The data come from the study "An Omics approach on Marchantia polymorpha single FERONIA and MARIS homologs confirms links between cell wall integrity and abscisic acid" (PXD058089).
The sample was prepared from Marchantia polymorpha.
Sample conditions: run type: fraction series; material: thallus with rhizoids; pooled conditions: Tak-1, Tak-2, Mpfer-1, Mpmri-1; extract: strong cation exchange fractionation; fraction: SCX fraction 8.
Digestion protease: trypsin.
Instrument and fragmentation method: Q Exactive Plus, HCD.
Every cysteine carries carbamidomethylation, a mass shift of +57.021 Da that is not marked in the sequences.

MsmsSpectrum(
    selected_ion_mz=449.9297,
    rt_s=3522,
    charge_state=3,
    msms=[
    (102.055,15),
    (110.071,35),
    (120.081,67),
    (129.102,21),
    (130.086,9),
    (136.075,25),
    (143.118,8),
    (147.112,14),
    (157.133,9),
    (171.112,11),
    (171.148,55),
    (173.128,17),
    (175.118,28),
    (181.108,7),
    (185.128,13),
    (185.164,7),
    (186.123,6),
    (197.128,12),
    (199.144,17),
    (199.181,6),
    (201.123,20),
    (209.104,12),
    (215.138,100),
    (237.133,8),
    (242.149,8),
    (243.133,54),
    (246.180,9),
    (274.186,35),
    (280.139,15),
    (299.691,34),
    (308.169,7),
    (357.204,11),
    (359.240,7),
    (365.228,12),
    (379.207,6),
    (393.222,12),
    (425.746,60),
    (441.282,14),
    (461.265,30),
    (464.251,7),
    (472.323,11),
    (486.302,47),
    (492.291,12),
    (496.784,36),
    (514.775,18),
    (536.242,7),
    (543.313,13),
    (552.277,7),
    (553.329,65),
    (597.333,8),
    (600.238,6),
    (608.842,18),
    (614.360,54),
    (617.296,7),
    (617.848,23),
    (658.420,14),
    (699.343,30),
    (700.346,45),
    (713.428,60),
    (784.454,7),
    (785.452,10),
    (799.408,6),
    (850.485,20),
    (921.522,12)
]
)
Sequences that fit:
* LELAAHVQPITR (confidence 99%)
Modifications: none | Intensity explained: 55% | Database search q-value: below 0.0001 | Stretches of unproven order: P9-T11
Ions assigned:
102.055	E immonium
110.071	H immonium
157.133	internal LA-CO
175.118	y1+
181.108	internal AH-CO
185.128	internal LA
186.123	y3-H2O++
209.104	internal AH
215.138	a2+
237.133	internal HV
243.133	b2+
280.139	internal AAH
308.169	internal AHV
379.207	internal AAHV
393.222	internal LAAH
425.746	y7++
461.265	y8++
486.302	y4+
496.784	y9++
553.329	y10++
597.333	y5-NH3+
608.842	y11-H2O++
614.360	y5+
617.848	y11++
713.428	y6+
850.485	y7+
921.522	y8+